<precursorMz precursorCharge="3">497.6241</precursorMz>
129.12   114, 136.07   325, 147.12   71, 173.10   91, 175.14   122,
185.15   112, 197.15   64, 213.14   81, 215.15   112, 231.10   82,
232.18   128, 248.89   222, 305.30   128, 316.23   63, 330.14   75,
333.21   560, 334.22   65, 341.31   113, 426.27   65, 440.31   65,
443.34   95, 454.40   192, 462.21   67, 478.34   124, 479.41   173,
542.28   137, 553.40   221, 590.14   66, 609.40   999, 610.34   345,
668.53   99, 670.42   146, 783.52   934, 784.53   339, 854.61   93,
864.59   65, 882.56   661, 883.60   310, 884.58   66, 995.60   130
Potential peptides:
- KLVLVDDVIYTGR [99%]
Molecular formula: C68H115N17O20
Calculated monoisotopic mass: 1489.8504 Da
Bond coverage: 10 of 12
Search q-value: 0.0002
Protein match: Bifunctional protein PyrR (pyrR, B8I768)
Protein's organism: Ruminiclostridium cellulolyticum
Neutral mass: 1489.850 Da
Interpreted peaks:
129.12   114 = ?, 136.07   325 = immonium Y, 147.12   71 = ?, 173.10   91 = ?, 175.14   122 = y(1),
185.15   112 = ?, 197.15   64 = ?, 213.14   81 = ?, 215.15   112 = y(2)-NH3, 231.10   82 = ?,
232.18   128 = y(2), 248.89   222 = y(4)^2, 305.30   128 = y(5)^2, 316.23   63 = y(3)-NH3, 330.14   75 = ?,
333.21   560 = y(3), 334.22   65 = ?, 341.31   113 = b(3), 426.27   65 = ?, 440.31   65 = ?,
443.34   95 = ?, 454.40   192 = b(4), 462.21   67 = ?, 478.34   124 = y(4)-H2O, 479.41   173 = ?,
542.28   137 = ?, 553.40   221 = b(5), 590.14   66 = ?, 609.40   999 = y(5), 610.34   345 = y(5) M+1,
668.53   99 = b(6), 670.42   146 = ?, 783.52   934 = b(7), 784.53   339 = b(7) M+1, 854.61   93 = ?,
864.59   65 = b(8)-H2O, 882.56   661 = b(8), 883.60   310 = b(8) M+1, 884.58   66 = ?, 995.60   130 = b(9)

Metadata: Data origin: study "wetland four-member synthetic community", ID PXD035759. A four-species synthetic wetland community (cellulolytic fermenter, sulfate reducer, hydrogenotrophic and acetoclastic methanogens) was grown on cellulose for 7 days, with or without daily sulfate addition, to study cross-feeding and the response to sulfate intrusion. Sample conditions: organism: Ruminiclostridium cellulolyticum + Desulfovibrio vulgaris + Methanospirillum hungatei + Methanosaeta concilii; strain: H10 + Hildenborough + JF-1 + GP6; material: cells (quad-culture cell pellet); medium: modified VM medium with 10 g/L cellulose. The peptides result from digestion with trypsin. Instrument: LTQ Orbitrap Elite; fragmentation: HCD. The fragment scans are low resolution (about ±0.5 m/z).